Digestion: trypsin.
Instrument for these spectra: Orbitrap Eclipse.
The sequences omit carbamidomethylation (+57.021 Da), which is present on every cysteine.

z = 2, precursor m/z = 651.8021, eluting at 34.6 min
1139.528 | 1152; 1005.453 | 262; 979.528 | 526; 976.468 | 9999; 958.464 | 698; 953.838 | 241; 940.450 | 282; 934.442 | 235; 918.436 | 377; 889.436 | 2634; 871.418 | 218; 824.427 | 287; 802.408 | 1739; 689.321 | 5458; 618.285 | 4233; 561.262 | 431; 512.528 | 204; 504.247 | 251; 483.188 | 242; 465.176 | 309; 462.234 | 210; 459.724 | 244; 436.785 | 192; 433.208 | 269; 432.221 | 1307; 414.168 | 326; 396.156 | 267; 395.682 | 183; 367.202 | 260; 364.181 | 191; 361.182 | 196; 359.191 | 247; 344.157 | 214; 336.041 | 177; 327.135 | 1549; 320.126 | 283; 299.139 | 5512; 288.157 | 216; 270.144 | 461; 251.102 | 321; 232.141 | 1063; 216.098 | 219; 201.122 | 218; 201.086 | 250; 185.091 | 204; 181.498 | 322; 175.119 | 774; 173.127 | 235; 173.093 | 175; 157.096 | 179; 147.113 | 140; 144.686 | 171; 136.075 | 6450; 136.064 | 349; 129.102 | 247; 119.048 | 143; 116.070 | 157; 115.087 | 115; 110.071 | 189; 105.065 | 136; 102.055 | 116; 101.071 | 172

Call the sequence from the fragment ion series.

In neutral form, the 2+ precursor at m/z 651.8021 has a mass of 1301.590 Da.

y ions read from the C-terminal end; the starting point is water plus a proton (19.018):
y1 175.119: +156.101 = R
y2 232.141: +57.022 = G
y3 361.182: +129.041 = E
y4 432.221: +71.039 = A
y5 561.262: +129.041 = E
y6 618.285: +57.023 = G
y7 689.321: +71.036 = A
y8 802.408: +113.087 = L/I
y9 889.436: +87.028 = S
y10 976.468: +87.032 = S
y11 1139.528: +163.060 = Y
Remainder from the last y ion to MH+: 163.07 = Y

b series, reading in from the N-terminus, initial value a proton (1.007):
b2 327.135: +326.128 = possibly Y + Y
b3 414.168: +87.033 = S

Match: YYSSLAGEAEGR, calculated mass 1301.589 Da. These steps cannot tell L from I.

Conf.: 99%
Assignments:
976.468 → y10
136.075 → imm Y
299.139 → a2
689.321 → y7
618.285 → y6
889.436 → y9
802.408 → y8
327.135 → b2
432.221 → y4
1139.528 → y11
232.141 → y2
175.119 → y1
958.464 → y10-18
270.144 → internal SSL-18
561.262 → y5
414.168 → b3
251.102 → internal YS
396.156 → b3-18
201.086 → internal EA
359.191 → internal SSLA
483.188 → b4-18
173.127 → internal SL-28
871.418 → y9-18
201.122 → internal SL
288.157 → internal SSL
344.157 → y3-17
361.182 → y3
173.093 → internal EA-28
102.055 → imm E